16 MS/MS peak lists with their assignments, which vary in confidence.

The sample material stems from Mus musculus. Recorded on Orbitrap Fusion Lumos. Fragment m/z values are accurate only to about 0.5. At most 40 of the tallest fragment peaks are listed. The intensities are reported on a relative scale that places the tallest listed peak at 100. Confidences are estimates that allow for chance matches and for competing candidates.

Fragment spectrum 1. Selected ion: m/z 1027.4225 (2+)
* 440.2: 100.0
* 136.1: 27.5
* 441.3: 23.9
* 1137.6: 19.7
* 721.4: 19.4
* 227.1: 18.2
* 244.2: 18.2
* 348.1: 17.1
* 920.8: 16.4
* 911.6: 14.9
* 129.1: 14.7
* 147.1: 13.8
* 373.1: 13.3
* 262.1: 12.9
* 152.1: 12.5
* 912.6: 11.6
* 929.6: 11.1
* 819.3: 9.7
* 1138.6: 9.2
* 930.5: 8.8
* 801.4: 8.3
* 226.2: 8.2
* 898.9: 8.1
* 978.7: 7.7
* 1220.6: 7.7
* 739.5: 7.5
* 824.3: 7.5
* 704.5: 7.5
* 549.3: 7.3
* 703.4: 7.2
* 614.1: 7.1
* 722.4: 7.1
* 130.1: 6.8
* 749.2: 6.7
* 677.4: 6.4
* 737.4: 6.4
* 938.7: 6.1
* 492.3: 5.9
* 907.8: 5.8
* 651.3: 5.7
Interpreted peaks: 129.1 y1-H2O, 147.1 y1, 226.2 b2-H2O, 227.1 b2-NH3, 244.2 b2, 262.1 y2, 440.2 b4-H3PO4, 441.3 b4-H3PO4+i, 492.3 y4, 549.3 y5, 704.5 b13-H3PO4²⁺, 737.4 y7, 819.3 b7-H3PO4, 824.3 y8, 911.6 y9, 1137.6 y11, 1138.6 y11+i, 1220.6 y12-H3PO4
Best hit: SRLT(+79.97)PTT(+79.97)PESSSTGTEDK [likely, 75%] / SRLT(+79.97)PT(+79.97)TPESSSTGTEDK [long shot, 10%] / SRLTPT(+79.97)T(+79.97)PESSSTGTEDK [long shot, 5%]
Positional isomers that this scan does not fully resolve.

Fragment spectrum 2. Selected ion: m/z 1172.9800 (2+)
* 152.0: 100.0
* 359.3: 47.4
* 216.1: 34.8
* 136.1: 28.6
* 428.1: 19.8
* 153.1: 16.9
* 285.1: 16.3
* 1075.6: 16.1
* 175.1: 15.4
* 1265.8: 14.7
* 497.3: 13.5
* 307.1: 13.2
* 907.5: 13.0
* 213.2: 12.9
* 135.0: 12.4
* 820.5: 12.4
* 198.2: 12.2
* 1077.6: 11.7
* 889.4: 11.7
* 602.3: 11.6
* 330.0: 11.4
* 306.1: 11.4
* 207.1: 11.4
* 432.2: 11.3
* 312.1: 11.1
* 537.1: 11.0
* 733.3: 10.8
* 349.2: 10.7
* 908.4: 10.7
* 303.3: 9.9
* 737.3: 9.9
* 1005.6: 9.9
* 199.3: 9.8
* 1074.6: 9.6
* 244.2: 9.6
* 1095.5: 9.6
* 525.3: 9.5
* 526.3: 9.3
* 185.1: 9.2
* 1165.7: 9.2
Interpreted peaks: 175.1 y1, 198.2 b2-H2O, 216.1 b2, 244.2 y2-H2O, 285.1 b3-H2O, 303.3 b3, 359.3 y3, 428.1 y4-H3PO4, 432.2 b4-H2O, 602.3 y6-H3PO4, 733.3 y7-H3PO4, 820.5 y8-H3PO4, 907.5 y9-H3PO4, 1005.6 y9, 1077.6 y11-H3PO4
Best hit: SQSFNTDTTTSGISSMSSS(+79.97)PSR [very likely, 90%]

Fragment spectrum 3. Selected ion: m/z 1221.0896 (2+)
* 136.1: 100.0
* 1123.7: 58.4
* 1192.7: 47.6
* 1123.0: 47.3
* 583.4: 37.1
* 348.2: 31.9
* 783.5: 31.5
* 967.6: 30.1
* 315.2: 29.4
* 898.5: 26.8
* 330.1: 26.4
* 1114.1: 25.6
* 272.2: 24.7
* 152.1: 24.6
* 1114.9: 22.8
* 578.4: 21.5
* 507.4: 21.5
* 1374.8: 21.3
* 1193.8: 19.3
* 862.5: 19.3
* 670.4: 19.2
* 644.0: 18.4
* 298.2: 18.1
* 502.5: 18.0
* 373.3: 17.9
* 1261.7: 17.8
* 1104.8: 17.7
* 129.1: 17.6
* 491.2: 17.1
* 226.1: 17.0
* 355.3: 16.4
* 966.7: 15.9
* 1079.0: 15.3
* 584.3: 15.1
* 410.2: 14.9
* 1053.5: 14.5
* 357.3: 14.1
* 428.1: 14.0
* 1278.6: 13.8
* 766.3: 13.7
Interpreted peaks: 272.2 y2, 298.2 b3-NH3, 315.2 b3, 355.3 y3-H2O, 373.3 y3, 410.2 b4-H2O, 583.4 y5, 584.3 y5+i, 670.4 y6, 783.5 y7, 898.5 y8, 966.7 b9-H2O, 967.6 y9-H3PO4 or b9-NH3, 1053.5 b10-H3PO4, 1123.0 y20-H3PO4²⁺, 1192.7 y11-H3PO4
Best hit: VQSLEGEKLS(+79.97)PKS(+79.97)DISPLTPR [near certain, 98%]

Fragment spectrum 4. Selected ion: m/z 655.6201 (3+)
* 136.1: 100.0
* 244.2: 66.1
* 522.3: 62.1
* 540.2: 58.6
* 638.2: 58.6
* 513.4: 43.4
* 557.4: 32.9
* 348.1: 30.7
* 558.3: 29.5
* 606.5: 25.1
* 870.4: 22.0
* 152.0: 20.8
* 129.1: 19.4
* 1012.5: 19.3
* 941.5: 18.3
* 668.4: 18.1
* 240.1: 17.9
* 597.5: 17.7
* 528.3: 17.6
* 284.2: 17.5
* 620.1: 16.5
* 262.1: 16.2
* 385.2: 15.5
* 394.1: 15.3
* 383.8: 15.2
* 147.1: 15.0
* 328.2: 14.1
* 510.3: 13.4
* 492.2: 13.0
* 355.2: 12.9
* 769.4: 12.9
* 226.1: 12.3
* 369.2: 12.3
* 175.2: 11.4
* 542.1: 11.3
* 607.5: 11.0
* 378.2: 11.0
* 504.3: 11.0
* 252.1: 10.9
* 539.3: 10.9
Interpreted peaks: 175.2 y1, 240.1 b2-NH3, 244.2 y2-H2O, 262.1 y2, 348.1 y5²⁺, 369.2 b3-NH3, 383.8 y6²⁺, 385.2 y7-H3PO4²⁺, 510.3 b5-H2O or y4-H2O, 528.3 y4 or b5, 606.5 y12-H3PO4²⁺, 638.2 b6-H2O, 668.4 y6-H3PO4, 769.4 y7-H3PO4, 870.4 y8-H3PO4, 941.5 y9-H3PO4, 1012.5 y10-H3PO4
Best hit: QQEAAQQAAATTAS(+79.97)EHSR [very likely, 90%] / QQEAAQQAAATTASEHS(+79.97)R [long shot, 5%]
Positional isomers that this scan does not fully resolve.

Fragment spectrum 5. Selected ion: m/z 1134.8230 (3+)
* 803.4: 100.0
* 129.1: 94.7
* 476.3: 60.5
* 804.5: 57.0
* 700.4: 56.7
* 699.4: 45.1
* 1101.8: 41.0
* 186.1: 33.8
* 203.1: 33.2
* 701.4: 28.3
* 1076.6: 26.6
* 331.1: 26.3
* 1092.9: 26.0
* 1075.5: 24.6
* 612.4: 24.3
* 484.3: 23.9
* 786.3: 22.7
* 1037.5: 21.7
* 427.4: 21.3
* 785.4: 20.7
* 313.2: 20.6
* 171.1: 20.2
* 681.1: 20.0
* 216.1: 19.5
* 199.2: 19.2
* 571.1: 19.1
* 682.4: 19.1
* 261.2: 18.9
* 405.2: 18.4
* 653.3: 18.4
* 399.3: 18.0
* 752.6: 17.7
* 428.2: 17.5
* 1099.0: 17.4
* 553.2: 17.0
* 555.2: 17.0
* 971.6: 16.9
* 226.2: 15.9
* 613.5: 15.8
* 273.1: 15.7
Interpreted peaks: none
Best hit: unidentified

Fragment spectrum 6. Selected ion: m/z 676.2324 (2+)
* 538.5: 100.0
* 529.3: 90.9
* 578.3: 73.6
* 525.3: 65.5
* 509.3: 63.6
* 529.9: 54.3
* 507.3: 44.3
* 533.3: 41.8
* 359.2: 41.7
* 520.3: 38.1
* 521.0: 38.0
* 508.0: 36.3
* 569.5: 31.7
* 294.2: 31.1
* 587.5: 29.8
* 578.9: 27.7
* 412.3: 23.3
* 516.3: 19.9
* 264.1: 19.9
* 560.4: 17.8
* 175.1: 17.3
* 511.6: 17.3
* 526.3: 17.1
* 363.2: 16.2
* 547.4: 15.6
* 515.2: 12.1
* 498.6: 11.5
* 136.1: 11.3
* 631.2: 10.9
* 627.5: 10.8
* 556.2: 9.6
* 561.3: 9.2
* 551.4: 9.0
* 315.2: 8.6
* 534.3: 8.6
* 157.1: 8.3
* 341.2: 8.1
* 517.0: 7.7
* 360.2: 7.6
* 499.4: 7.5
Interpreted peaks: 157.1 y1-H2O, 175.1 y1, 294.2 b2, 341.2 y3-H2O, 359.2 y3, 360.2 y3+i, 363.2 b3-H3PO4, 525.3 y5-H3PO4, 529.9 y8²⁺, 627.5 parent-H3PO4²⁺, 631.2 b5-H3PO4
Best hit: RHS(+79.97)TS(+79.97)PS(+79.97)PSR [likely, 70%] / RHST(+79.97)S(+79.97)PS(+79.97)PSR [long shot, 20%]
Positional isomers that this scan does not fully resolve.

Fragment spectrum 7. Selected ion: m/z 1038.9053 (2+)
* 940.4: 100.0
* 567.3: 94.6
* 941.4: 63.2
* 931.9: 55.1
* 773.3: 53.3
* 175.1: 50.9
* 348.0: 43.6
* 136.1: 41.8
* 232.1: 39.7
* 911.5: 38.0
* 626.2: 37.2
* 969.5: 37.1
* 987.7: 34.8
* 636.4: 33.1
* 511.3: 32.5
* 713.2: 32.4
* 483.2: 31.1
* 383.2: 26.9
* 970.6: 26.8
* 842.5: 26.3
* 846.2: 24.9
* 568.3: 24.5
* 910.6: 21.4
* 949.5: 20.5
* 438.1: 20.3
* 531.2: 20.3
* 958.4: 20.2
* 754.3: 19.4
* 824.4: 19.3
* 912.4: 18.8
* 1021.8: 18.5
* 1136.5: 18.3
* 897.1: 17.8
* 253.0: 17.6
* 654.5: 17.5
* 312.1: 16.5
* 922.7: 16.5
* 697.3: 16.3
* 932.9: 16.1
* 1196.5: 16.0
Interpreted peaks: none
Best hit: no peptide assigned

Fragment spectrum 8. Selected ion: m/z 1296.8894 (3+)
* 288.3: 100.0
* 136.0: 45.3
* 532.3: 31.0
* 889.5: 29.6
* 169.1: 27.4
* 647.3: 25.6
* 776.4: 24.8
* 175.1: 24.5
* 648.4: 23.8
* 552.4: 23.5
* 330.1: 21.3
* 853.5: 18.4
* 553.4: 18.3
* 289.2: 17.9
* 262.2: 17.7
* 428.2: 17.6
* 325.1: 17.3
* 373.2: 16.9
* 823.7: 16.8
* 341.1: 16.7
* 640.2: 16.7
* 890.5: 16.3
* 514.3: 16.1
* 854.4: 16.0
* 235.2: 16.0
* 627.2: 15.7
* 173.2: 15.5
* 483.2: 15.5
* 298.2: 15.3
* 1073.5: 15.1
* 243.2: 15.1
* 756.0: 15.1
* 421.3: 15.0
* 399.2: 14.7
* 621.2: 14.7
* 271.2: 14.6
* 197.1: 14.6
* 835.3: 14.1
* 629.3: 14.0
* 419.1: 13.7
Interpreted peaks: none
Best hit: none found

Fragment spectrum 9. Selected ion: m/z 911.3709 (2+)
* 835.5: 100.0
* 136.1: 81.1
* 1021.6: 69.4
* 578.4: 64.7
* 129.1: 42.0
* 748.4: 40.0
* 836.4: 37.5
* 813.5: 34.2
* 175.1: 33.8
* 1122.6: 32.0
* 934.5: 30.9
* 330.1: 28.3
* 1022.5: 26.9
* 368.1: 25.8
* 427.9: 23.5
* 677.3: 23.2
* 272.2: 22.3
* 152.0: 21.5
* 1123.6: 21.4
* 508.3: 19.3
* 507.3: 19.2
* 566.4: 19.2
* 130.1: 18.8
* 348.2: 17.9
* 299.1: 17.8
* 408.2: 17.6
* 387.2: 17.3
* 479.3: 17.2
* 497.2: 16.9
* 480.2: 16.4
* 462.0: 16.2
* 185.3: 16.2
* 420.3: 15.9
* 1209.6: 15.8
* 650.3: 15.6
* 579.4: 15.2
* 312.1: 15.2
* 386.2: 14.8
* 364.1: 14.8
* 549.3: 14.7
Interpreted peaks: 175.1 y1, 420.3 y3, 507.3 y4, 578.4 y5, 579.4 y5+i, 677.3 y6, 748.4 y7, 835.5 y8, 836.4 y8+i, 934.5 y9, 1021.6 y10, 1022.5 y10+i, 1122.6 y11, 1123.6 y11+i, 1209.6 y12
Best hit: ES(+79.97)SNDSTSVSAVASNMR [toss-up, 50%] / ESS(+79.97)NDSTSVSAVASNMR [toss-up, 45%]
Positional isomers that this scan does not fully resolve.

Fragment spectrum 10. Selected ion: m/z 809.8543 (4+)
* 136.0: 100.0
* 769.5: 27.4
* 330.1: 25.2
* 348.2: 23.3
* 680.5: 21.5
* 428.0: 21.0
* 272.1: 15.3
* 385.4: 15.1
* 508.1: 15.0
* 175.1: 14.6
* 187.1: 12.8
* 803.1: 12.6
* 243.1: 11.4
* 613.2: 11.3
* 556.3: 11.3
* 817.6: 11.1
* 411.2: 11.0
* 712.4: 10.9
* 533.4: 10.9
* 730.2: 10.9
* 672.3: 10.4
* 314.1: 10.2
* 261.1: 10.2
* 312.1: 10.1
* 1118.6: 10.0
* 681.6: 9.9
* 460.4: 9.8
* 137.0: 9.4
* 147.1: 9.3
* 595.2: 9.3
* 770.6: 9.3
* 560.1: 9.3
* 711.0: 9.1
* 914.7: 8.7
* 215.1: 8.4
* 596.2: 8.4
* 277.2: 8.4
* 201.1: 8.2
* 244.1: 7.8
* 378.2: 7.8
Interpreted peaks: none
Best hit: no reliable match

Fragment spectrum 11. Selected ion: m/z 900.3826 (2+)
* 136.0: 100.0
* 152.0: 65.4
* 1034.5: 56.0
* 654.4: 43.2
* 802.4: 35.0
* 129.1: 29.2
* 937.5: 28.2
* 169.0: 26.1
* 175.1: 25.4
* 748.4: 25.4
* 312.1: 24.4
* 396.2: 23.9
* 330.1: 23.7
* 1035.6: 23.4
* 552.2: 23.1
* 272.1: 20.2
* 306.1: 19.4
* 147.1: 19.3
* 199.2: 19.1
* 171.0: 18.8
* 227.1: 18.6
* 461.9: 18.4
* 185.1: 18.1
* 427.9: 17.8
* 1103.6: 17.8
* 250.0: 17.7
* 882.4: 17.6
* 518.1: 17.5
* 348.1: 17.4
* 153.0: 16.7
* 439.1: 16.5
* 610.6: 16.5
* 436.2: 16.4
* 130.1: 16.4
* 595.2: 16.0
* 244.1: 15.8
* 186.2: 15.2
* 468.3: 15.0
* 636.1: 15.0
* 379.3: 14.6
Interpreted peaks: none
Best hit: unidentified

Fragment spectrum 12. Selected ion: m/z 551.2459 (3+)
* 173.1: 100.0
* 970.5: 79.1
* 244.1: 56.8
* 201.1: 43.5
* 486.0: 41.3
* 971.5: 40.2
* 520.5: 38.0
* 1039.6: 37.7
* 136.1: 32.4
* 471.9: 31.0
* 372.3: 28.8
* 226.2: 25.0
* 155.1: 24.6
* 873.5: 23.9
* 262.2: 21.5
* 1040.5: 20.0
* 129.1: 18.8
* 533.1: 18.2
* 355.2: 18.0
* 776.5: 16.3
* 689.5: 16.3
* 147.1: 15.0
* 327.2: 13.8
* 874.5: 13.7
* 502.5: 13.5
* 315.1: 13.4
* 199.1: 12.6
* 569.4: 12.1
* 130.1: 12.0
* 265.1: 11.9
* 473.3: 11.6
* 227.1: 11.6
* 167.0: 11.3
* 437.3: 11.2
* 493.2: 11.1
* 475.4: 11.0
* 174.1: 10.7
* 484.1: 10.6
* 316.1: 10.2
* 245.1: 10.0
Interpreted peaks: 147.1 y1, 173.1 a2, 201.1 b2, 355.2 b4-H2O, 372.3 y3, 437.3 y8²⁺, 471.9 y9-H3PO4²⁺, 473.3 y4, 520.5 y10-H3PO4²⁺ or y9²⁺, 569.4 y10²⁺, 689.5 y6 or b14²⁺, 776.5 y7, 873.5 y8, 874.5 y8+i, 1039.6 y10-H3PO4
Best hit: AEDGAAPS(+79.97)PSSETPKK [near certain, 99%]

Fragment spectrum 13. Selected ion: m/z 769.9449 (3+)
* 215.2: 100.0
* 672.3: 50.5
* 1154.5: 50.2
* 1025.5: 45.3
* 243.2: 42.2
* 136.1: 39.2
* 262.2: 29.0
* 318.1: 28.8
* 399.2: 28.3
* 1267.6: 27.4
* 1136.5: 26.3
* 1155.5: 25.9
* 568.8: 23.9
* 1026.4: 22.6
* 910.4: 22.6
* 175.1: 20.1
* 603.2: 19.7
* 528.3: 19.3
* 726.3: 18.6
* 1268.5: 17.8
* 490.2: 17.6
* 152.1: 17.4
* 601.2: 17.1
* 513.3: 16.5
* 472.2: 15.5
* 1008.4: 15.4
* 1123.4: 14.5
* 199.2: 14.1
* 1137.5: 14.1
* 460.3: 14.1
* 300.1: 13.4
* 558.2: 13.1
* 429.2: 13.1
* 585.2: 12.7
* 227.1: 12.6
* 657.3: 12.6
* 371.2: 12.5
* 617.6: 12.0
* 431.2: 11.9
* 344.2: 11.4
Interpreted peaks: 175.1 y1, 215.2 a2, 243.2 b2, 262.2 y2, 300.1 b3, 399.2 y3, 528.3 y4, 657.3 y5, 726.3 y6-H3PO4, 1008.4 y8-H3PO4, 1123.4 y9-H3PO4
Best hit: LEGDSDDLLEDS(+79.97)DS(+79.97)EEHSR [toss-up, 60%] / LEGDS(+79.97)DDLLEDSDS(+79.97)EEHSR [long shot, 35%]
Positional isomers that this scan does not fully resolve.

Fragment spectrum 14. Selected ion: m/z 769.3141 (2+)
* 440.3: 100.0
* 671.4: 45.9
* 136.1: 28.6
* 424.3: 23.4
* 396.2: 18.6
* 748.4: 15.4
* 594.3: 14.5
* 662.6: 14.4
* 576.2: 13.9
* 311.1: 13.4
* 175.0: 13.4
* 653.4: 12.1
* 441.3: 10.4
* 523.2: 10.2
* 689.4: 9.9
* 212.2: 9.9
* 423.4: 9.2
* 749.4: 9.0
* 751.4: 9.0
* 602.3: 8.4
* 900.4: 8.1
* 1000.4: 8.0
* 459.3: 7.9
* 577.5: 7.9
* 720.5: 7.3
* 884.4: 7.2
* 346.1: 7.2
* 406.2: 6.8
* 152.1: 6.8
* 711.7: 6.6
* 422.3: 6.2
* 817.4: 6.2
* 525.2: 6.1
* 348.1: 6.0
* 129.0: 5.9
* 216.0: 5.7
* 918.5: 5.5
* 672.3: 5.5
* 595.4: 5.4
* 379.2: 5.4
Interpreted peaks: 129.0 b2, 175.0 y1, 216.0 b3, 396.2 a5, 406.2 b5-H2O, 422.3 y4-H2O, 423.4 y4-NH3, 424.3 b5, 440.3 y4, 441.3 y4+i, 459.3 b9²⁺, 523.2 y5-H3PO4, 525.2 b6, 594.3 b7-H3PO4, 595.4 b7-H3PO4+i, 748.4 y7-H3PO4, 900.4 b9-NH3, 1000.4 b10-H3PO4
Best hit: GASAHTS(+79.97)PQT(+79.97)PPAR [very likely, 95%] / GASAHT(+79.97)SPQT(+79.97)PPAR [long shot, 5%]
Positional isomers that this scan does not fully resolve.

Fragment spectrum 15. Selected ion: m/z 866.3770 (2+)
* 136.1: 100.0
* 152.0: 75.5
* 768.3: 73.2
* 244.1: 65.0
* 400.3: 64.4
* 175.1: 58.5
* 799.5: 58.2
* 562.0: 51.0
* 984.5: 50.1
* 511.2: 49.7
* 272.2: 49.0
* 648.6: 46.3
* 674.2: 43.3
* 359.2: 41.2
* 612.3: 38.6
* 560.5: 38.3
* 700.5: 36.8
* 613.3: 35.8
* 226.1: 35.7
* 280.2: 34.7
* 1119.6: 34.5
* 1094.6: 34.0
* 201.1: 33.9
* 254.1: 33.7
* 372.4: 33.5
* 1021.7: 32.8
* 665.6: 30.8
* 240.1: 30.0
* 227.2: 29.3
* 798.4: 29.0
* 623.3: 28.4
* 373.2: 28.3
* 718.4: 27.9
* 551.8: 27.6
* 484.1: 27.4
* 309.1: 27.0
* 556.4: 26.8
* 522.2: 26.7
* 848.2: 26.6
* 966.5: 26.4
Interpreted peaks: 175.1 y1, 240.1 b3-H3PO4, 400.3 y3, 522.2 b5, 556.4 y5-H3PO4, 700.5 y7-H3PO4, 798.4 y7, 799.5 y8-H3PO4, 984.5 y10-H3PO4
Best hit: VAS(+79.97)PSQGQVGSSS(+79.97)PKR [very likely, 85%] / VAS(+79.97)PSQGQVGSS(+79.97)SPKR [long shot, 10%]
Positional isomers that this scan does not fully resolve.

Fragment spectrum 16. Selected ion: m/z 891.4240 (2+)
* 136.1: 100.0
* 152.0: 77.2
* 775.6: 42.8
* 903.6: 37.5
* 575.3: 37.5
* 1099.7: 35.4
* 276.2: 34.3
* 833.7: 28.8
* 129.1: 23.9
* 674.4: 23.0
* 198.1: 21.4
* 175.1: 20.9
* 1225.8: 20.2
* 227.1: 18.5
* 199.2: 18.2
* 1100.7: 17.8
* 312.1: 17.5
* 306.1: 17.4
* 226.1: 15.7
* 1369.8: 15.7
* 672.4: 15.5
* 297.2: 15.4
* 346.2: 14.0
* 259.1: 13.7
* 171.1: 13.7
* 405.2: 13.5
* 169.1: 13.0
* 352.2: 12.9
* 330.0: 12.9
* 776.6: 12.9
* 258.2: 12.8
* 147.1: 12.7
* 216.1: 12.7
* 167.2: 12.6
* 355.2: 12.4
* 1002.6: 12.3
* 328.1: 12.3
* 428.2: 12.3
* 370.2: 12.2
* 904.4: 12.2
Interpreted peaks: 175.1 y1, 198.1 b2-H2O, 216.1 b2, 258.2 y2-H2O, 276.2 y2, 297.2 b3-H2O, 355.2 b4-NH3, 405.2 y3, 575.3 y5, 674.4 y6, 775.6 y7, 776.6 y7+i, 903.6 y8, 904.4 y8+i, 1002.6 y9, 1099.7 y10, 1100.7 y10+i, 1225.8 y12-H3PO4, 1369.8 y14-H3PO4
Best hit: QSVGSGS(+79.97)PVQTVGLETR [very likely, 90%] / QSVGS(+79.97)GSPVQTVGLETR [long shot, 10%]
Positional isomers that this scan does not fully resolve.